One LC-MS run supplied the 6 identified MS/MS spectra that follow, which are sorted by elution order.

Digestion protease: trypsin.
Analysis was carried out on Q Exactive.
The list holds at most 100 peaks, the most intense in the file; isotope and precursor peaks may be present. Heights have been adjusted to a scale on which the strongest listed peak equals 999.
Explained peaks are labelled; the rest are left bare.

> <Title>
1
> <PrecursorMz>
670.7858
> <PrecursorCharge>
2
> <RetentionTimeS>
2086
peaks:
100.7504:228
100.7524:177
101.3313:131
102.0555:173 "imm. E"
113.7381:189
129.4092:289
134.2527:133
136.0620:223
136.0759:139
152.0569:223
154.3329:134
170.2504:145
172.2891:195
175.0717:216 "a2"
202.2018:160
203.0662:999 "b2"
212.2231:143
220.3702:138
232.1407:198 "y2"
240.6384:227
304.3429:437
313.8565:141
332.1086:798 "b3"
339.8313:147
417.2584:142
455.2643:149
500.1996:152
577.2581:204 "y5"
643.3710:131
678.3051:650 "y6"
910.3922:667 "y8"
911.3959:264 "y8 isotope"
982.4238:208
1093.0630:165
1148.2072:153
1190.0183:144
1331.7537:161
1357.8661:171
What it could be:
* SDEVTMTTEDGR, very high, 99%
PTMs: none | Calculated monoisotopic mass: 1339.5562 Da | Bonds covered: 6 of 11 | Neutral mass: 1339.557 Da

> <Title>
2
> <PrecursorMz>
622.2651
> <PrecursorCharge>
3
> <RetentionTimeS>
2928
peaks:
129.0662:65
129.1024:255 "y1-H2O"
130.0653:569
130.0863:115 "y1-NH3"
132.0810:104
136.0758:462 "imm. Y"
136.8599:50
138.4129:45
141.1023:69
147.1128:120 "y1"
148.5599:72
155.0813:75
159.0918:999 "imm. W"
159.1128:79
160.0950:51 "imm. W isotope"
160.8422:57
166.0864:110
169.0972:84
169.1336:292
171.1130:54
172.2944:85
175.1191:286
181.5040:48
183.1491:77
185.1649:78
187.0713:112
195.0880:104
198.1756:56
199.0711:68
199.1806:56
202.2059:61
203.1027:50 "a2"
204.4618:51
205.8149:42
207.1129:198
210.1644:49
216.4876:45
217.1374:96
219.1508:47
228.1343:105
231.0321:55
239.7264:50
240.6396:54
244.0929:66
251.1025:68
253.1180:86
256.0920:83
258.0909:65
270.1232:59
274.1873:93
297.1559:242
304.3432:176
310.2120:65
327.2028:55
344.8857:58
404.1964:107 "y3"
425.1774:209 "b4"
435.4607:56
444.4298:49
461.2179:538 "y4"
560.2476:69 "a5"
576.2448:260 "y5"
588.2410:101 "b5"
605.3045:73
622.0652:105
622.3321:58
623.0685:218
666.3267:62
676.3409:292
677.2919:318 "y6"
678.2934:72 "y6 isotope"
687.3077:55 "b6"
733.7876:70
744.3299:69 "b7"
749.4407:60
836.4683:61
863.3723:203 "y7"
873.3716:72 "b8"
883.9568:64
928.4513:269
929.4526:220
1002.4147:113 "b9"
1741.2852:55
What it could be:
* TEGHYVGEEWTDGPC(cam)K, very high, 99%
PTMs: carbamidomethylation on C15 | Calculated monoisotopic mass: 1863.7734 Da | Bonds covered: 11 of 15 | Neutral mass: 1863.773 Da

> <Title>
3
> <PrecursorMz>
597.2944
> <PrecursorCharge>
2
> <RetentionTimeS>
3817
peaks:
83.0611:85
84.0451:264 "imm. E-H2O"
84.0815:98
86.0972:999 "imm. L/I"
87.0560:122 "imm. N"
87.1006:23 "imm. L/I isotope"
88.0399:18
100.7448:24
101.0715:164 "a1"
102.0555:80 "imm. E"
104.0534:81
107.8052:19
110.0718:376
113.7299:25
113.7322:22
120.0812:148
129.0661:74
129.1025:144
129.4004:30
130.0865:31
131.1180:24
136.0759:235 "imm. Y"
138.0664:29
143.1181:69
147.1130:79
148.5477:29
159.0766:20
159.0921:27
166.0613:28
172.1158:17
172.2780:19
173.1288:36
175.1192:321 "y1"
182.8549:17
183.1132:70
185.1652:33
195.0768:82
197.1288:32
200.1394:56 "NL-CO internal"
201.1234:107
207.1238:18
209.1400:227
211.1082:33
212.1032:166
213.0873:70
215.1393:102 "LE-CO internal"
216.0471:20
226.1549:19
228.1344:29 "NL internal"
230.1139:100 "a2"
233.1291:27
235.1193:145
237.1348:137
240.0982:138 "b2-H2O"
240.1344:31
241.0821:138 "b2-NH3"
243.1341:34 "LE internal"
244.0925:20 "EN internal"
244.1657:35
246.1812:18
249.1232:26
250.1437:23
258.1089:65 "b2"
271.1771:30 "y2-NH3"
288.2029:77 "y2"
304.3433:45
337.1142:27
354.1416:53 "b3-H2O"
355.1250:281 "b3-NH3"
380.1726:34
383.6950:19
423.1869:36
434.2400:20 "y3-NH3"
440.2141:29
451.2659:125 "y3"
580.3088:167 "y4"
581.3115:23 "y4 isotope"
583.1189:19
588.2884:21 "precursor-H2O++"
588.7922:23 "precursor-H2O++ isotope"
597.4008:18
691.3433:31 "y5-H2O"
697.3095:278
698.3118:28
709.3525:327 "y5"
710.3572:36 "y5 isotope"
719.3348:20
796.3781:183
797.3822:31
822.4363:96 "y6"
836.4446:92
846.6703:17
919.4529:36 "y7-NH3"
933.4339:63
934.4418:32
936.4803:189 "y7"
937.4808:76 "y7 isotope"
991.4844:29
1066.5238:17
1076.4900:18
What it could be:
* QENLEEYLR, very high, 99%
PTMs: none | Calculated monoisotopic mass: 1192.5724 Da | Bonds covered: 7 of 8 | Neutral mass: 1192.574 Da

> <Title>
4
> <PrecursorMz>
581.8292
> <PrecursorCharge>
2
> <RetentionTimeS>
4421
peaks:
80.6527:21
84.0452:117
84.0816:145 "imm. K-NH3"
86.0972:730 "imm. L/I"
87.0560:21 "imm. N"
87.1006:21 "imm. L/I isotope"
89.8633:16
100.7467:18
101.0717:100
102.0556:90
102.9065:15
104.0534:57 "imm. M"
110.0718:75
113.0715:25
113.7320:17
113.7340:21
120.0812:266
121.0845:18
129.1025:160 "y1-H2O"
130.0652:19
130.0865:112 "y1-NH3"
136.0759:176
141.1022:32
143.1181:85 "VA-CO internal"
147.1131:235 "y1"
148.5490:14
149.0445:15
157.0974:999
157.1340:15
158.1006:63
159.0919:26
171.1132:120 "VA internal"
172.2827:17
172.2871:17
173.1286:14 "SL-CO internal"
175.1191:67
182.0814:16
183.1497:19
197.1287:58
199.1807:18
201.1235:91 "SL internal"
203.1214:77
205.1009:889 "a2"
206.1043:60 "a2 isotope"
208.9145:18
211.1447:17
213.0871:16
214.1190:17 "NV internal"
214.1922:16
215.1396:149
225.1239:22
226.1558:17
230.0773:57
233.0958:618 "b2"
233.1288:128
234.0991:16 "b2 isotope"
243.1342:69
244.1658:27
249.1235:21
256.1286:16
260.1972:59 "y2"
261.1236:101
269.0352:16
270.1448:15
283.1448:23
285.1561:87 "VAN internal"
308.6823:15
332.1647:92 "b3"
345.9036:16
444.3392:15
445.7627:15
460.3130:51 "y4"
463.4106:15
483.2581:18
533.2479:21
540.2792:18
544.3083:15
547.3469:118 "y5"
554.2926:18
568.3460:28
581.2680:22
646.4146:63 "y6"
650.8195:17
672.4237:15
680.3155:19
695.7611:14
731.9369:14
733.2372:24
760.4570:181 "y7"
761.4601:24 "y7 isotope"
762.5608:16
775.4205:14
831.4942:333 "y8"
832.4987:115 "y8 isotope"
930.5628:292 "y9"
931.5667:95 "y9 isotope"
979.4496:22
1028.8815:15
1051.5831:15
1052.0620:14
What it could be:
* TMVANVSSLLK, very high, 99%
PTMs: none | Calculated monoisotopic mass: 1161.6427 Da | Bonds covered: 8 of 10 | Neutral mass: 1161.644 Da

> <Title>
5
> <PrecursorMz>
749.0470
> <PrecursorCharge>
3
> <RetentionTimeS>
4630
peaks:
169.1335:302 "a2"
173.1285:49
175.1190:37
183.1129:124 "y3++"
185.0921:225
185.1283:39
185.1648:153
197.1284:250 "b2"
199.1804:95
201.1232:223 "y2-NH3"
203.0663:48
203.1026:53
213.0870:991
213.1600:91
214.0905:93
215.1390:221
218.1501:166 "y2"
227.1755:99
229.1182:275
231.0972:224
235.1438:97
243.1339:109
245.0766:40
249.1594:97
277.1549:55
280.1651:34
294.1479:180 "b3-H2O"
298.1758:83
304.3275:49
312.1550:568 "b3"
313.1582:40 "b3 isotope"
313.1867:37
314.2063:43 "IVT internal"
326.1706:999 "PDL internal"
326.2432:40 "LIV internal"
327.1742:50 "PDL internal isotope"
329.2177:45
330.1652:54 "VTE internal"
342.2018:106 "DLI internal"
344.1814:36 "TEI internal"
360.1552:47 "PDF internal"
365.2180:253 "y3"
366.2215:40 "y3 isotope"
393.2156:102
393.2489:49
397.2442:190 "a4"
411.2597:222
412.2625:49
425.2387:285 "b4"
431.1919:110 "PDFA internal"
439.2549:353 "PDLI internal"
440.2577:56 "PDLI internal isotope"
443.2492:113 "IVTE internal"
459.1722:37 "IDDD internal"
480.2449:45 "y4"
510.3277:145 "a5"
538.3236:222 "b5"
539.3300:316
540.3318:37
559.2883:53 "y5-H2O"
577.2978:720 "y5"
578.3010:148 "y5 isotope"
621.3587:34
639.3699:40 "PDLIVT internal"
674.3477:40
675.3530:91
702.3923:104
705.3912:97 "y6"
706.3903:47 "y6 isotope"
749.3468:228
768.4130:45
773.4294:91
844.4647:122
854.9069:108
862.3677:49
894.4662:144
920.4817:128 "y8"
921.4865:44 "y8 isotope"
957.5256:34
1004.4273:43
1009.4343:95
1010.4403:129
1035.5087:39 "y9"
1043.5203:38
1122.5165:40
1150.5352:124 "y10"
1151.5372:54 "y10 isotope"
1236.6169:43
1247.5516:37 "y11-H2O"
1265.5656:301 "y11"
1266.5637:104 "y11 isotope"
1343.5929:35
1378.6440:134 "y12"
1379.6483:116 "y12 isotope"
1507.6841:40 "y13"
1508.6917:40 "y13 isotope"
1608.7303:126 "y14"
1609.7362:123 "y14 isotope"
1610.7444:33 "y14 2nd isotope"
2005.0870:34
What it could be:
* VPDLIVTEIDDDSQKPDFAK, very high, 99%
PTMs: none | Calculated monoisotopic mass: 2244.1162 Da | Bonds covered: 16 of 19 | Neutral mass: 2244.119 Da

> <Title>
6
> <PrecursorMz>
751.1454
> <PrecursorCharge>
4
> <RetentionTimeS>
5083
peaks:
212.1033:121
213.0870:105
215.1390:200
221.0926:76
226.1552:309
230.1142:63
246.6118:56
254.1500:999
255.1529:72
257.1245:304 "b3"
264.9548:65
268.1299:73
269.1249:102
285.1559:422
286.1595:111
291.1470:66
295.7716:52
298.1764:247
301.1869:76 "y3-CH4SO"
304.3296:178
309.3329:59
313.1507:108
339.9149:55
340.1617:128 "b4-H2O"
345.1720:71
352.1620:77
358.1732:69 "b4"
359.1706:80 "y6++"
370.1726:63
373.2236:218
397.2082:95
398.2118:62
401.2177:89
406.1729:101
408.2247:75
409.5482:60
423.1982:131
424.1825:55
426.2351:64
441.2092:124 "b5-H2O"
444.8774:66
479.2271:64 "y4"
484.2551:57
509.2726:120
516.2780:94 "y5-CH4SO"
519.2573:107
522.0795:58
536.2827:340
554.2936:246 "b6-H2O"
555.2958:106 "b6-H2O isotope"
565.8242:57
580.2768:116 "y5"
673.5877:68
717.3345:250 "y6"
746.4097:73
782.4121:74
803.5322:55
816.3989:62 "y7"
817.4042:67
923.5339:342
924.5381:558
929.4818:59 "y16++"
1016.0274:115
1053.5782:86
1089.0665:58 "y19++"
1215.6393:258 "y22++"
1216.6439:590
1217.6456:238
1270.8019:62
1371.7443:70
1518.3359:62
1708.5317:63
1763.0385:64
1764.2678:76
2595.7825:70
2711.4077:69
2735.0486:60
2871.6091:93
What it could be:
* AGQTTLPGVFTAQIRPDVVSFVHTNM(ox)AK, high, 90%
PTMs: oxidation on M26 | Calculated monoisotopic mass: 3000.5491 Da | Bonds covered: 9 of 27 | Neutral mass: 3000.552 Da